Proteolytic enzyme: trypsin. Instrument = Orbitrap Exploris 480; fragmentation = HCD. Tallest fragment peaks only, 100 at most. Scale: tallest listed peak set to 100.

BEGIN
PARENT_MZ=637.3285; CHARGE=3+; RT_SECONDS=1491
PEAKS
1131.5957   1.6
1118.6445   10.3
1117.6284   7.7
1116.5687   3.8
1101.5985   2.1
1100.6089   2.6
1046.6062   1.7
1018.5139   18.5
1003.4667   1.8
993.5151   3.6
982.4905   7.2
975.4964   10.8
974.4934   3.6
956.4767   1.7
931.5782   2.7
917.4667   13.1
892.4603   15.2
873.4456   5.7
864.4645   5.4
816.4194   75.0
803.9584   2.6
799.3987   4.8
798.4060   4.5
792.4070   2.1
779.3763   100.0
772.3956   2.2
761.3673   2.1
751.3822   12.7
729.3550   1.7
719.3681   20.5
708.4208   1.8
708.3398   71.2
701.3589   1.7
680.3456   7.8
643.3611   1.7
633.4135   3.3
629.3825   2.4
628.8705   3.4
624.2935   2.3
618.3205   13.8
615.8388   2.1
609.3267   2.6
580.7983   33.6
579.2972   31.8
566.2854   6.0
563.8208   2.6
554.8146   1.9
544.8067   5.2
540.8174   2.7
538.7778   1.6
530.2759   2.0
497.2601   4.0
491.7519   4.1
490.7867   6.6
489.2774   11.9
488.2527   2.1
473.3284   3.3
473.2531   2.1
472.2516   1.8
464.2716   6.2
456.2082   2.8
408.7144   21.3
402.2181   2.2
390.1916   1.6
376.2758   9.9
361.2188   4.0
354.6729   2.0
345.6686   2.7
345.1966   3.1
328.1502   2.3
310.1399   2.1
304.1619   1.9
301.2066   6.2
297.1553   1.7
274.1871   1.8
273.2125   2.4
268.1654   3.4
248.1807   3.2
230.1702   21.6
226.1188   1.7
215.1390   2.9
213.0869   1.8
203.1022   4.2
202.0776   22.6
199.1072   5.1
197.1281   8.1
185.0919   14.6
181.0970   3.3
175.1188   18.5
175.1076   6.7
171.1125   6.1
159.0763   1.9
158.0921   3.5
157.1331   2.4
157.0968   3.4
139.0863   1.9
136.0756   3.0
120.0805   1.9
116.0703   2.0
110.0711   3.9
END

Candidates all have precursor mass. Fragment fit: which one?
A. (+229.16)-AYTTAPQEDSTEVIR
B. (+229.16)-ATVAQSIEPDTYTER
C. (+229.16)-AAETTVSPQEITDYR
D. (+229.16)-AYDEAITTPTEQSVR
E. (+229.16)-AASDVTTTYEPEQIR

Candidate D, (+229.16)-AYDEAITTPTEQSVR.

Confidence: 99%
Peak labels:
136.0756 immonium Y
158.0921 y1-17
171.1125 TP-28 internal
175.1076 TT-28 internal
175.1188 y1
181.0970 TP-18 internal
185.0919 TT-18 internal
197.1281 IT-18 internal
199.1072 TP internal
203.1022 TT internal
215.1390 IT internal
230.1702 tag ion
273.2125 a1
274.1871 y2
301.2066 b1
310.1399 PTE-18 internal
328.1502 PTE internal
361.2188 y3
408.7144 y7(2+)
456.2082 PTEQ internal
464.2716 b2
472.2516 y4-17
489.2774 y4
579.2972 b3
618.3205 y5
680.3456 a4
701.3589 y6-18
708.3398 b4
719.3681 y6
751.3822 a5
761.3673 b5-18
779.3763 b5
798.4060 y7-18
799.3987 y7-17
816.4194 y7
864.4645 a6
892.4603 b6
917.4667 y8
975.4964 b7-18
993.5151 b7
1018.5139 y9
1131.5957 y10